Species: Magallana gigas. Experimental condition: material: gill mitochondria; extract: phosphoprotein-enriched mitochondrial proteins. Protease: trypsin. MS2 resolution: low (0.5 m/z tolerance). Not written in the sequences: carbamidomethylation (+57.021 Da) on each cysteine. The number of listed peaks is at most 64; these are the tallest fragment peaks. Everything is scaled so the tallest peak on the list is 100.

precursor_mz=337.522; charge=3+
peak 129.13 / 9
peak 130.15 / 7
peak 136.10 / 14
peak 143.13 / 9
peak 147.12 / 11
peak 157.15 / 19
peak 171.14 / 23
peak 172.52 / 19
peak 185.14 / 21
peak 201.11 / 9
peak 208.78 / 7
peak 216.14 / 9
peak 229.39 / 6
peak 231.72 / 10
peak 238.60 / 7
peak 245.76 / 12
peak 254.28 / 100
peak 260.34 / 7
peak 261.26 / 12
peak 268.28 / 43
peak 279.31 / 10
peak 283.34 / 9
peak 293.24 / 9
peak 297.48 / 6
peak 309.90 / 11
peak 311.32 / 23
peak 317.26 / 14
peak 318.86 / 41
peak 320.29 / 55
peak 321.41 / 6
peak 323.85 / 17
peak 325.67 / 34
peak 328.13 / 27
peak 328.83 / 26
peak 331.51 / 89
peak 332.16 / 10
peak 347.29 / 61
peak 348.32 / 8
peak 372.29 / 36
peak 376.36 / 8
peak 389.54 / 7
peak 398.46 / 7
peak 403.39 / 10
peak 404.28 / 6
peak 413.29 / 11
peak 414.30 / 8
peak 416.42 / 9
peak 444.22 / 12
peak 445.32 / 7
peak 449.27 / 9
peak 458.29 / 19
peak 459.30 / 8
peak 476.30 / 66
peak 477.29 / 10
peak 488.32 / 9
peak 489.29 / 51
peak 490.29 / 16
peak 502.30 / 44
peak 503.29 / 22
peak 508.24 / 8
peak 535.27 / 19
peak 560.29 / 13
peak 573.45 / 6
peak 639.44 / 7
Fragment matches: [(147.12, "y1"), (260.34, "y2"), (347.29, "y3"), (476.30, "y4"), (238.60, "y4++"), (639.44, "y5"), (320.29, "y5++"), (398.46, "y7++"), (216.14, "b2"), (372.29, "b4"), (535.27, "b5"), (268.28, "b5++"), (376.36, "b7++"), (129.13, "y1-H2O"), (331.51, "precursor-H2O+++"), (136.10, "Y immonium"), (477.29, "y4 iso1")]
Peptide call: SKGVYESIK
ID confidence: 99%
Modified residues: none | Formula: C45H75N11O15 | Explained intensity: 37% | Bonds covered: 6 of 8 | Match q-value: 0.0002 | Neutral mass: 1009.544 Da